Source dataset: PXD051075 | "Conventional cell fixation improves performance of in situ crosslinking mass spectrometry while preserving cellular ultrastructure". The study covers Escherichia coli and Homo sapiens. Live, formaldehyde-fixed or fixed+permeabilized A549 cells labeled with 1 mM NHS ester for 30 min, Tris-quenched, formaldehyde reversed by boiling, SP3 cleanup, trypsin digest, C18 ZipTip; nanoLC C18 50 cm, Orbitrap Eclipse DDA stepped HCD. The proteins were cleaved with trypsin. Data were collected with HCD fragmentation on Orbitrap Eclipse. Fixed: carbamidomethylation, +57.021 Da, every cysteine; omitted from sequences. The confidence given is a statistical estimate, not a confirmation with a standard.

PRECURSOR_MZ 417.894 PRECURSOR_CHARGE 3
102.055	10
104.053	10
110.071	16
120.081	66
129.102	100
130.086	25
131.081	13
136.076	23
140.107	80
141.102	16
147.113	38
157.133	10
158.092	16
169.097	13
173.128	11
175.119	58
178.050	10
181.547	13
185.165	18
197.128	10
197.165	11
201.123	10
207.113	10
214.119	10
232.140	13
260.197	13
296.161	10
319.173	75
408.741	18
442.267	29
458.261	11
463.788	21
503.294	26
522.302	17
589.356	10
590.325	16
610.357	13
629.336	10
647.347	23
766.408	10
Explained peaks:
175.12  y(1) +R
232.14  y(2) +G
319.17  y(3) +S
503.29  y(4) +K[Propionyl]
590.33  y(5) +S
647.35  y(6) +G
458.26  b(4)
158.09  y(1)-NH3
629.34  y(6)-H2O
102.06  immonium E
120.08  immonium F
Proposed peptide: KIESFGSK[Propionyl]SGR [90%]
Elemental formula: C54H90N16O18; Calculated mass: 1250.6619 Da; Bond coverage: 7 of 10; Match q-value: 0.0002; Taxon: Homo sapiens; Neutral mass: 1250.660 Da; Order not fixed by the main ion series: K1-S4